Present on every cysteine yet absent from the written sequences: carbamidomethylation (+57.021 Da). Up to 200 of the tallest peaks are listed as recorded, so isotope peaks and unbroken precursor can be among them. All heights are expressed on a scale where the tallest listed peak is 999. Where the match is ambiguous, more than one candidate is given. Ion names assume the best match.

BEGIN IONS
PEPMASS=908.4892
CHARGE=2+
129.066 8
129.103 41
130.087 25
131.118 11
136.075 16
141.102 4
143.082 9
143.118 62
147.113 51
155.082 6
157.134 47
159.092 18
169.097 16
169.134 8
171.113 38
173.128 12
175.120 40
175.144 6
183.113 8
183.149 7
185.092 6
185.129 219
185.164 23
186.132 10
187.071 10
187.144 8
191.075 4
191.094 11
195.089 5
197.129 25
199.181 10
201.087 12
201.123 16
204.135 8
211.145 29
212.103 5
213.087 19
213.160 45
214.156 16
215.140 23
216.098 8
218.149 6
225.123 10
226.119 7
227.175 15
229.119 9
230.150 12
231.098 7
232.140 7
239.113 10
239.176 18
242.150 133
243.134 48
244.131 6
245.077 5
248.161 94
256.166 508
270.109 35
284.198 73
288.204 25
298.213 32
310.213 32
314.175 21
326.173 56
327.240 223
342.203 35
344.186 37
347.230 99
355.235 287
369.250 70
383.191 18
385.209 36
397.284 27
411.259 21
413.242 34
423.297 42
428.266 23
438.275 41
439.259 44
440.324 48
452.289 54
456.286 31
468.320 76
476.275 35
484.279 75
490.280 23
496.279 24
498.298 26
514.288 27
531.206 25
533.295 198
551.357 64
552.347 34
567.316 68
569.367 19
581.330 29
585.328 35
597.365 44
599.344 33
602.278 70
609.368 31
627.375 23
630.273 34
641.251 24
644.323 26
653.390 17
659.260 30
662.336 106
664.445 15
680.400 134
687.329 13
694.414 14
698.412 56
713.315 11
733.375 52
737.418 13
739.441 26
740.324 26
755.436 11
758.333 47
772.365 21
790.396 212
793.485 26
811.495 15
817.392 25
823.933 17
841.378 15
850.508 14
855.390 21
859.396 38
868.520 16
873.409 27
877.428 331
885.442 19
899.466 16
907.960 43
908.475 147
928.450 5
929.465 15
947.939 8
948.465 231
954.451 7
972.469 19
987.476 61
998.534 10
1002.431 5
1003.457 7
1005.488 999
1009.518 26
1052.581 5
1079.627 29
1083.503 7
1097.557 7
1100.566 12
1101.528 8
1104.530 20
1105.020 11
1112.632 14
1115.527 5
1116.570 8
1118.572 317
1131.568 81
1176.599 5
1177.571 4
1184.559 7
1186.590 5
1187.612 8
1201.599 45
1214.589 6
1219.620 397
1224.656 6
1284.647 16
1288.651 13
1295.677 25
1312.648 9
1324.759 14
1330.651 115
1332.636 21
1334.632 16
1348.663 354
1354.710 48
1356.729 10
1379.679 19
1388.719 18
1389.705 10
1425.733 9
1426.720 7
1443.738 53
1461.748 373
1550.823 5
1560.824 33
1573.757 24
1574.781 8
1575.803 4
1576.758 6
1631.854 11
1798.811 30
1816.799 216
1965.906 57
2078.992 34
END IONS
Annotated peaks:
y1 +K: 147.113
y2 +T: 248.161
y3 +V: 347.230
y4 +E: 476.275
y5 +G: 533.295
y6 +E: 662.336
y7 +A: 733.375
y8 +G: 790.396
y9 +S: 877.428
y10 +A: 948.465
y11 +G: 1005.488
y12 +L: 1118.572
y13 +T: 1219.620
y14 +E: 1348.663
y15 +L: 1461.748
y16 +V: 1560.824
y17 +A: 1631.854
b2 +LA: 185.129
b3 +A: 256.166
b4 +V: 355.235
b5 +L: 468.320
b6 +E: 597.365
b7 +T: 698.412
b8 +L: 811.495
b9 +G: 868.520
y1-H2O: 129.103
y1-NH3: 130.087
y2-H2O: 230.150
y6-H2O: 644.323
y11-H2O: 987.476
y12-H2O: 1100.566
y13-H2O: 1201.599
y14-H2O: 1330.651
y15-H2O: 1443.738
b7-H2O: 680.400
b8-H2O: 793.485
b9-H2O: 850.508
b17-H2O: 1550.823
a2: 157.134
a4: 327.240
a5: 440.324
a6: 569.367
int GA: 129.066
int AA: 143.082
int AV-CO: 143.118
int AV: 171.113
int VT-CO: 173.128
int VT-H2O: 183.113
int VL-CO: 185.164
int EG: 187.071
int TL-CO: 187.144
int TL-H2O: 197.129
int AE: 201.087
int VT: 201.123
int ET-H2O: 213.087
int VL: 213.160
int TL: 215.140
int GAS: 216.098
int LE-H2O: 225.123
int EV: 229.119
int ET: 231.098
int AAV: 242.150
int LE: 243.134
int AVL: 284.198
int VLE: 342.203
int AVLE: 413.242
b2+i: 186.132
Putative peptide: LAAVLETLGASGAEGEVTK
Confidence in the match: near certain, 99%
Modifications: none
Elemental formula: C78H134N20O29
Cleavages seen: 17 of 18
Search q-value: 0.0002
Residues whose order the peaks leave open: L1-A2

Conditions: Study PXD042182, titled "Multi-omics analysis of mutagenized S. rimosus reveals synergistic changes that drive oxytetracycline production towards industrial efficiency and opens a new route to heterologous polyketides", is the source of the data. The origin of the sample is Streptomyces rimosus subsp. rimosus. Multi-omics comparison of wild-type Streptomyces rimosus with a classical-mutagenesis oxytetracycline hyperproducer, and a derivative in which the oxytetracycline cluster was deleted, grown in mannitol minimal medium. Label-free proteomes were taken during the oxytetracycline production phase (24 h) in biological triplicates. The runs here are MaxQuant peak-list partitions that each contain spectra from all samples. Conditions of this sample: material: cells. Proteolytic enzyme: trypsin. Spectra from Q Exactive HF. Fragment m/z values are singly charged equivalents where a charge could be assigned, and as recorded otherwise.